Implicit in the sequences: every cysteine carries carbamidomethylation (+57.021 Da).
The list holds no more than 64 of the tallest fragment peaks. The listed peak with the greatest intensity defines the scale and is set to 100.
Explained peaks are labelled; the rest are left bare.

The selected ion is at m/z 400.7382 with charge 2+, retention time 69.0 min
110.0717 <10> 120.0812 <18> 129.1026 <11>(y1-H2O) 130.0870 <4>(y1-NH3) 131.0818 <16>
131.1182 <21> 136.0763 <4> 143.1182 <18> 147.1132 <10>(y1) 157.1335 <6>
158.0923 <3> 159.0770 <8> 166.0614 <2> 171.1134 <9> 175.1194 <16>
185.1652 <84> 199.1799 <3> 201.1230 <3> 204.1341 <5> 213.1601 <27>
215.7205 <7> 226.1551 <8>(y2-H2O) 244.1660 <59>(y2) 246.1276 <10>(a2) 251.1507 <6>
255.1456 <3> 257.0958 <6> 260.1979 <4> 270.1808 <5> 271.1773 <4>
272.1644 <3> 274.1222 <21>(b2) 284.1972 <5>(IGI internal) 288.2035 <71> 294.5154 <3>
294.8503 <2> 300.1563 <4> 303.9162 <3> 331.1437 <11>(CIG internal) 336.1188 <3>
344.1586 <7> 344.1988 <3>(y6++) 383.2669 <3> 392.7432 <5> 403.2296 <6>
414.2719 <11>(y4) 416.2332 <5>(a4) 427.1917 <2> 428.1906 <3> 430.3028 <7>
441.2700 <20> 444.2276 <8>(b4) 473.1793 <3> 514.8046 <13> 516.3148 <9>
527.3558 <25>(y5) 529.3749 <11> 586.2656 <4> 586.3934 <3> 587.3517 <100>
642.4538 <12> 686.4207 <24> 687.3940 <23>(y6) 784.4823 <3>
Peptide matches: {"LCIGIPK": "99%"}
Mods: only the fixed ones | Error: -0.9 ppm | Matched intensity: 26% | Cleavages seen: 6 of 6 | From protein: Glutamyl-tRNA(Gln) amidotransferase subunit A, mitochondrial (Qrsl1, Q9CZN8) | Protein positions: 273-279 | Taxon: Mus musculus | Measured neutral mass: 799.462 Da | Order not shown by the fragments: none

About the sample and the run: The sample is from Mus musculus. Conditions of this sample: genotype: wild type; health: healthy. The peptides result from digestion with trypsin. How were the spectra acquired? On Q Exactive HF-X, using HCD.